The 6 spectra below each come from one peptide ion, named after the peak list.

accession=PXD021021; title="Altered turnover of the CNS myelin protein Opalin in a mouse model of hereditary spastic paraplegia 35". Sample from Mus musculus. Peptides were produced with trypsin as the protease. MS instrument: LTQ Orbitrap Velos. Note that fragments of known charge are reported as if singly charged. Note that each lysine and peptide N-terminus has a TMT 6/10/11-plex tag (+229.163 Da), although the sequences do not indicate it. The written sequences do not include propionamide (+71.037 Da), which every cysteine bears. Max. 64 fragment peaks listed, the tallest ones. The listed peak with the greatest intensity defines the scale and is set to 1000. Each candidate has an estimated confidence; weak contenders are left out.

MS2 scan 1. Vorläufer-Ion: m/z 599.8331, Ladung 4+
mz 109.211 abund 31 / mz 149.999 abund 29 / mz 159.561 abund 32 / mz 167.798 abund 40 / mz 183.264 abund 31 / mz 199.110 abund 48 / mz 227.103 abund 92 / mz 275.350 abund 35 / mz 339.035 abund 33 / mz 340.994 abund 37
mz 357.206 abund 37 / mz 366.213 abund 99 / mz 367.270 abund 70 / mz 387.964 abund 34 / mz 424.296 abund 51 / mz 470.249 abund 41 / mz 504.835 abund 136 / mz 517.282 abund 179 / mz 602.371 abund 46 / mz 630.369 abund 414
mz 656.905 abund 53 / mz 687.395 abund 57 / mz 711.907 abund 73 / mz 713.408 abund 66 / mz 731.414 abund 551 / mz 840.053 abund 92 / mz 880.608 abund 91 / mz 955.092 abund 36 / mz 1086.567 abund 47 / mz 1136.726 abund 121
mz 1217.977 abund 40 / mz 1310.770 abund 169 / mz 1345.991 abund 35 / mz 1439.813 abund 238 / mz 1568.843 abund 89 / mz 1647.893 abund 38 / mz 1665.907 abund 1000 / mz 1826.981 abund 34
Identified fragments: 367.27 y2++ +KK, 880.61 y3 +F, 504.84 y4++ +Q, 1136.73 y5 +Q, 1310.77 y6 +C, 1439.81 y7 +E, 1568.84 y8 +E, 1665.91 y9 +P, 517.28 b3 +ADT, 630.37 b4 +L, 731.41 b5 +T, 1086.57 b8 +PEE, 711.91 y7-NH3++, 1647.89 y9-H2O, 713.41 b5-H2O, 602.37 a4, 199.11 int. TP, 227.10 int. PE
Top candidate: ADTLTPEECQQFKK
Reliability: 99%
Next best: none close
Chemical formula: C97[13C]12H177N22[15N]3O32S | Mass error: +0.3 ppm | Measured neutral mass: 2395.303 Da | Order not fixed by the main ion series: A1-T3

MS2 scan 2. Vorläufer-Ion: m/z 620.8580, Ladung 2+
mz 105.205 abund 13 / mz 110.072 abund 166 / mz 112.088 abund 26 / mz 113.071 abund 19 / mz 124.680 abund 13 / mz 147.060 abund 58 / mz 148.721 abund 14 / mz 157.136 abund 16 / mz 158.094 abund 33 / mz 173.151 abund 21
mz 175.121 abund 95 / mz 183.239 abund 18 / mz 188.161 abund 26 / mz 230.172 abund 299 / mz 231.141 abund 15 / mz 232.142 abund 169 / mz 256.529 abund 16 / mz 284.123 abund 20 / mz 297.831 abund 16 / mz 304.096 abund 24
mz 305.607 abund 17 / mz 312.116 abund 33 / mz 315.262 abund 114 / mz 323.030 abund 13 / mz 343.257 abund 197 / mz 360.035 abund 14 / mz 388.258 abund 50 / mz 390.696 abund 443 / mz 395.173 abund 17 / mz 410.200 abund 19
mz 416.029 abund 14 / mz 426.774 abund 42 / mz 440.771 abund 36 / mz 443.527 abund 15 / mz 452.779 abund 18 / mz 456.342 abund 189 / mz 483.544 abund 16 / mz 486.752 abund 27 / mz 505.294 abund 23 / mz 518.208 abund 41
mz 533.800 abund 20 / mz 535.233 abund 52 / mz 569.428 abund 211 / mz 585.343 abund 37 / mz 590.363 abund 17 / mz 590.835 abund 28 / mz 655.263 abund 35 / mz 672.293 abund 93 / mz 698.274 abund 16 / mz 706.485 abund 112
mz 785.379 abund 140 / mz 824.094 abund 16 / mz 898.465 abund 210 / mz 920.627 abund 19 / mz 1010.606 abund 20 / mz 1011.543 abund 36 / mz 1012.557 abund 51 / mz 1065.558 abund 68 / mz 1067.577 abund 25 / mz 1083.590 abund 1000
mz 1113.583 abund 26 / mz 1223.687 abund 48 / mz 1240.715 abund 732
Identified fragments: 175.12 y1 +R, 232.14 y2 +G, 535.23 y4 +CE, 672.29 y5 +H, 785.38 y6 +L, 898.47 y7 +L, 343.26 b1 +L, 456.34 b2 +L, 569.43 b3 +L, 706.49 b4 +H, 440.77 b5++ +C, 505.29 b6++ +E, 533.80 b7++ +G, 158.09 y1-NH3, 518.21 y4-NH3, 655.26 y5-NH3, 315.26 a1, 1240.72 p, 110.07 imm(H), 112.09 imm(R-NH3), 230.17 whole tag
Top candidate: LLLHCEGR
Reliability: 99%
Next best: none close
Chemical formula: C51[13C]4H94N15[15N]O14S | Mass error: +4.3 ppm | Measured neutral mass: 1239.701 Da | Order not fixed by the main ion series: none

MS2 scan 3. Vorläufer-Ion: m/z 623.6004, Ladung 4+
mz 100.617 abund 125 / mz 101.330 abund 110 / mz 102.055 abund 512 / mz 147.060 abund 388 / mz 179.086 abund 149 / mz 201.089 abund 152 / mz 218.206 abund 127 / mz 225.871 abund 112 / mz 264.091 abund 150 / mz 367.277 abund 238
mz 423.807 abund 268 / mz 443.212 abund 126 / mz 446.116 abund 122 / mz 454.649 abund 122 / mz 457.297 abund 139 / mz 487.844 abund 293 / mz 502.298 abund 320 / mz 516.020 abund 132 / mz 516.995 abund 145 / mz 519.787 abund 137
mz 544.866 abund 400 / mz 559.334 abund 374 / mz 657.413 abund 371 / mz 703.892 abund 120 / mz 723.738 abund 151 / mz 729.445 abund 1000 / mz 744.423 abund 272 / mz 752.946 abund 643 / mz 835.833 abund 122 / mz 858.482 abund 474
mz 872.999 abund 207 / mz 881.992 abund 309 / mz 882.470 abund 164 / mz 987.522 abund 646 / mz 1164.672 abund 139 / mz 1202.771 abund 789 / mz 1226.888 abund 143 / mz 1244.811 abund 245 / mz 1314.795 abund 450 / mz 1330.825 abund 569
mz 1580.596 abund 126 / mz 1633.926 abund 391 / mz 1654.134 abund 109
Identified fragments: 367.28 y2++ +KK, 423.81 y3++ +L, 487.84 y4++ +Q, 544.87 y5++ +N, 1202.77 y6 +N, 1330.83 y7 +Q, 752.95 y8++ +C, 502.30 y8+++, 1633.93 y9 +E, 881.99 y10++ +E, 559.33 b3 +LTD, 729.45 b5 +VA, 858.48 b6 +E, 987.52 b7 +E, 657.41 y7-NH3++, 744.42 y8-NH3++, 201.09 int. AE, 102.06 imm(E)
Top candidate: LTDVAEECQNNQLKK
Reliability: 99%
Next best: none close
Chemical formula: C98[13C]12H186N25[15N]3O34S | Mass error: +0.2 ppm | Measured neutral mass: 2490.372 Da | Order not fixed by the main ion series: L1-D3, V4-A5

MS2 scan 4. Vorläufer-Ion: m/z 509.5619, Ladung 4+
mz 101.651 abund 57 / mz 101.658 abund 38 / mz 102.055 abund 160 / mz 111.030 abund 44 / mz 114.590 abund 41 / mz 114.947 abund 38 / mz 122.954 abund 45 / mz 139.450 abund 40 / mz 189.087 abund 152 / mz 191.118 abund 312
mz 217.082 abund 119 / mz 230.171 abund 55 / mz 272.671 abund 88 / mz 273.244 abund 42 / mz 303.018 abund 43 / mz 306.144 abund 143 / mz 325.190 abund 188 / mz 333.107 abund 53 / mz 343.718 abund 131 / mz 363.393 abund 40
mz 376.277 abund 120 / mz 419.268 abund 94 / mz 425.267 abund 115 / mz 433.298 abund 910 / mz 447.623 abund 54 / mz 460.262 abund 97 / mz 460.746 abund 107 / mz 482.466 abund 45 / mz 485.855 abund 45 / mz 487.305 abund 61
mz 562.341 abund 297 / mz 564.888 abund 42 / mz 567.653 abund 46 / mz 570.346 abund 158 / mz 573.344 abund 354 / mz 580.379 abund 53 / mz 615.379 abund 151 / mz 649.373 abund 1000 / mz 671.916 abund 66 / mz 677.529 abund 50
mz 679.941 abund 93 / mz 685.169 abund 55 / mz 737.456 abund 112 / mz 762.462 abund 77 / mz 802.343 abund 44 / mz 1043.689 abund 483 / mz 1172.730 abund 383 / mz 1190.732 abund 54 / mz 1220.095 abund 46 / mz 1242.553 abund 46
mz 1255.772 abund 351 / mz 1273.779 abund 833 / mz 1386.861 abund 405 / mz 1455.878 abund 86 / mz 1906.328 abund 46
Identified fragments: 376.28 y1 +K, 433.30 y2 +G, 562.34 y3 +E, 649.37 y4 +S, 325.19 y4++, 762.46 y5 +I, 460.26 b2 +TE, 573.34 b3 +L, 1043.69 b5 +LK, 1172.73 b6 +E, 1273.78 b7 +T, 1386.86 b8 +I, 737.46 b9++ +S, 272.67 y3-H2O++, 1255.77 b7-H2O, 1455.88 b9-H2O, 189.09 int. SE-CO, 217.08 int. SE, 102.06 imm(E), 230.17 whole tag
Top candidate: TELLKETISEGK
Reliability: 99%
Next best: none close
Chemical formula: C82[13C]12H162N17[15N]3O28 | Mass error: +0.2 ppm | Measured neutral mass: 2034.218 Da | Order not fixed by the main ion series: T1-E2, L4-K5

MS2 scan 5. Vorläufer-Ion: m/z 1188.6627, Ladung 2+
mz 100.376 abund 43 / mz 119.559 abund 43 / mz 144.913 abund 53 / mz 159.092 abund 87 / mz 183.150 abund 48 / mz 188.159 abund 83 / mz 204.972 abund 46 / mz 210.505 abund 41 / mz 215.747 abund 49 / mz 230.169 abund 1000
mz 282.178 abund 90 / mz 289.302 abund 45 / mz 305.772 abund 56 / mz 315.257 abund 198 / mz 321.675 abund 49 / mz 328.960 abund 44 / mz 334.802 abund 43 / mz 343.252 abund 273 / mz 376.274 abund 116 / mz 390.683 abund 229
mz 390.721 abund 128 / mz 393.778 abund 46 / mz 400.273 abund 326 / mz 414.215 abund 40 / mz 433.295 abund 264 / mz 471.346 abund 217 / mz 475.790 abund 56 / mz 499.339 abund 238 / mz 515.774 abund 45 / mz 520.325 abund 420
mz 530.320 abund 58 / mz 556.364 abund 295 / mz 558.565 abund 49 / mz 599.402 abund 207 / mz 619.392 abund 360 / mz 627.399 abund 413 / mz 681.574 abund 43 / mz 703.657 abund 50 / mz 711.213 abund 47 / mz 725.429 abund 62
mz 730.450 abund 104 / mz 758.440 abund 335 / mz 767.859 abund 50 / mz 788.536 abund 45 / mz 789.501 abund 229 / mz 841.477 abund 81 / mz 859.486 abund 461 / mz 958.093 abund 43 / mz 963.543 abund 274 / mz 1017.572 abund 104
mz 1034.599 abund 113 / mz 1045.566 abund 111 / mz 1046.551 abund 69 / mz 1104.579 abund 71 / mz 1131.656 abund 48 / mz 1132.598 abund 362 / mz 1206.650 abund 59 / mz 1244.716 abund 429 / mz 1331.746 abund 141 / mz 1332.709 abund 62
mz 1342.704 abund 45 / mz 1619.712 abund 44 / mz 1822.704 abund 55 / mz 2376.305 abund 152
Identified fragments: 376.27 y1 +K, 433.30 y2 +G, 520.33 y3 +S, 619.39 y4 +V, 789.50 y6 +GI, 963.54 y7 +C, 1244.72 y10 +PLA, 1331.75 y11 +S, 343.25 b1 +I, 400.27 b2 +G, 499.34 b3 +V, 556.36 b4 +G, 627.40 b5 +A, 758.44 b6 +M, 859.49 b7 +T, 1045.57 b8 +W, 1132.60 b9 +S, 841.48 b7-H2O, 315.26 a1, 471.35 a3, 599.40 a5, 1017.57 a8, 2376.31 p, 282.18 int. PLA, 159.09 imm(W), 230.17 whole tag
Top candidate: IGVGAMTWSPLACGIVSGK
Reliability: 99%
Next best: none close
Chemical formula: C101[13C]8H180N24[15N]2O28S2 | Mass error: -0.1 ppm | Measured neutral mass: 2375.311 Da | Order not fixed by the main ion series: P10-A12, G14-I15

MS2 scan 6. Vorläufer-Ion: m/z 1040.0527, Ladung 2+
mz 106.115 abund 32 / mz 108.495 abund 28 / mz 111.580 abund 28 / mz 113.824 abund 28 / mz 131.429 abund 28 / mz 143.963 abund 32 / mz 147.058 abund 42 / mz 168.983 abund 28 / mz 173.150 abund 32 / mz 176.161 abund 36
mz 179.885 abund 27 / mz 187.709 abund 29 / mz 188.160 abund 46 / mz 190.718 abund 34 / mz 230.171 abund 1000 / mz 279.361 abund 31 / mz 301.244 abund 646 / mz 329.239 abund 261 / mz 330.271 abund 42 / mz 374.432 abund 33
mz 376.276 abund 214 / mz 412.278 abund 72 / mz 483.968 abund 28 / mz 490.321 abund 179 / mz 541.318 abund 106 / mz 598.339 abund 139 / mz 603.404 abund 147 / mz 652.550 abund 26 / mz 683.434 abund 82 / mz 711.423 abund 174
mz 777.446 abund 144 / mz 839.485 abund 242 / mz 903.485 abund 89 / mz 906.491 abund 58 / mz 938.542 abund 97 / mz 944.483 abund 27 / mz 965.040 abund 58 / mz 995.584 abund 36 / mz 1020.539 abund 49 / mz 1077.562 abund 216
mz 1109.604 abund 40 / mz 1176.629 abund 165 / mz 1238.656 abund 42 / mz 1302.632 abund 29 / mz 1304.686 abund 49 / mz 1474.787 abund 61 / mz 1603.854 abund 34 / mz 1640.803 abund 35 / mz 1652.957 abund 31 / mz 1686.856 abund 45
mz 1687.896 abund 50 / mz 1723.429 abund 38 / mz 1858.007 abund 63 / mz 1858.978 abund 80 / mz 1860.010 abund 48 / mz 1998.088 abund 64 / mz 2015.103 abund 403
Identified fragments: 376.28 y1 +K, 490.32 y2 +N, 603.40 y3 +L, 777.45 y4 +C, 906.49 y5 +E, 1020.54 y6 +N, 1077.56 y7 +G, 1176.63 y8 +V, 1304.69 y9 +Q, 1474.79 y11 +GL, 1603.85 y12 +E, 329.24 b1 +V, 903.49 b6, 412.28 b2-CH4SO, 541.32 b3-CH4SO, 598.34 b4-CH4SO, 711.42 b5-CH4SO, 839.49 b6-CH4SO, 1238.66 b10-CH4SO, 301.24 a1, 230.17 whole tag
Top candidate: VM[Oxidation]EGLQVGNECLNK
Reliability: 99%
Next best: none close
Chemical formula: C82[13C]8H153N21[15N]2O28S2 | Mass error: +0.1 ppm | Measured neutral mass: 2078.091 Da | Order not fixed by the main ion series: G4-L5